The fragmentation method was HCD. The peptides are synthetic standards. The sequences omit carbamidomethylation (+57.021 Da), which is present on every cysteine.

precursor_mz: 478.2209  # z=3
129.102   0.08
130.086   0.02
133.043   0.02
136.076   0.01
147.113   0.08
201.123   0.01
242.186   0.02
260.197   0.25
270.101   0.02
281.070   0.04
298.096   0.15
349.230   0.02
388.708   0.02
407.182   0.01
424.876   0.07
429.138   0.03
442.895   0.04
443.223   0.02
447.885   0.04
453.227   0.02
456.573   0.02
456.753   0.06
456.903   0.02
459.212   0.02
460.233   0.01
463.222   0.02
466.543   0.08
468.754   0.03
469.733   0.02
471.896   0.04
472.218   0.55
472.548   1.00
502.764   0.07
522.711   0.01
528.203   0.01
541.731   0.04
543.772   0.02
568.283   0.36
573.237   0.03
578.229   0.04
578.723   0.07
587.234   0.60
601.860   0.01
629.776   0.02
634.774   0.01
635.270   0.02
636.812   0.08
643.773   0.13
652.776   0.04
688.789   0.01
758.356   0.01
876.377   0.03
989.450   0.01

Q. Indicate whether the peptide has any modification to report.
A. Modifications to report: none.

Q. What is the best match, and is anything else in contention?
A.
1. CHMVERACEIK	99%

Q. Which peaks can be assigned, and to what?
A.
129.10 → y1-H2O
130.09 → y1-NH3
133.04 → a1
147.11 → y1
242.19 → y2-H2O
260.20 → y2
270.10 → a2
298.10 → b2
388.71 → y6^2
407.18 → b6^2
424.88 → y10^3
429.14 → b3
453.23 → y7^2
472.22 → precursor-H2O^3
472.55 → precursor-NH3^3
502.76 → y8^2
522.71 → b8^2
528.20 → b4
568.28 → y9^2
578.23 → b9-H2O^2
578.72 → b9-NH3^2
587.23 → b9^2
634.77 → b10-H2O^2
636.81 → y10^2
643.77 → b10^2